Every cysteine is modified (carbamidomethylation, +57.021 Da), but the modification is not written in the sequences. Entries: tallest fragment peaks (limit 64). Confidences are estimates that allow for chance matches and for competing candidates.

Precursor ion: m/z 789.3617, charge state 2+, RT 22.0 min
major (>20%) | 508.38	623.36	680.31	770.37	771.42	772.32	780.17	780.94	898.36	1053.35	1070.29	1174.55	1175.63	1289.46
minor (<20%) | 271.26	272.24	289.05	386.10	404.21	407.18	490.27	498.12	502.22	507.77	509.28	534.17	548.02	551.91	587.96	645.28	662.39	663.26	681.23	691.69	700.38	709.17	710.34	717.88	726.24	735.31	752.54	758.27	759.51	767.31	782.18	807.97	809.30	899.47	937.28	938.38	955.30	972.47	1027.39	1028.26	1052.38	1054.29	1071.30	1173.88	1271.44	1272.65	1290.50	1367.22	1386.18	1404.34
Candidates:
- CKDFEKFDTMTR | 99%
Chemical formula: C67H104N18O22S2 | Monoisotopic mass: 1576.7014 Da | Error: +4.7 ppm | Explained intensity: 72% | Protein: DEAD-box ATP-dependent RNA helicase CshA (cshA, A0A2T5IF61) | Location: 221-232 | Organism: Trichococcus patagoniensis | Observed mass: 1576.709 Da | Order not shown by the fragments: M10-R12
Interpreted peaks: 407.18 = y3, 508.38 = y4, 623.36 = y5, 770.37 = y6, 898.36 = y7, 1027.39 = y8, 1174.55 = y9, 587.96 = y9²⁺, 1289.46 = y10, 645.28 = y10²⁺, 709.17 = y11²⁺, 289.05 = b2, 404.21 = b3, 680.31 = b5, 955.30 = b7, 1070.29 = b8, 490.27 = y4-H2O, 1271.44 = y10-H2O, 1272.65 = y10-NH3, 271.26 = b2-H2O, 386.10 = b3-H2O, 534.17 = b4-NH3, 662.39 = b5-H2O, 937.28 = b7-H2O, 1052.38 = b8-H2O, 1053.35 = b8-NH3, 780.17 = precursor-H2O²⁺, 509.28 = y4+i, 681.23 = b5+i, 771.42 = y6+i, 899.47 = y7+i, 1028.26 = y8+i, 1054.29 = b8-NH3+i, 1071.30 = b8+i, 1175.63 = y9+i, 1290.50 = y10+i

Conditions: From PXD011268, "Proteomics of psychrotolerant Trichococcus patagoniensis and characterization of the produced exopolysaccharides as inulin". Species of origin: Trichococcus patagoniensis. Recorded for this sample: strain: DSM 18806T; material: cells; treatment: growth at 30 °C; extract: French press lysate, in-gel tryptic digest; fraction: gel slice b. Peptides were produced with trypsin as the protease. Run on LTQ Orbitrap, fragmented with CID. MS2 resolution: low (0.5 m/z tolerance).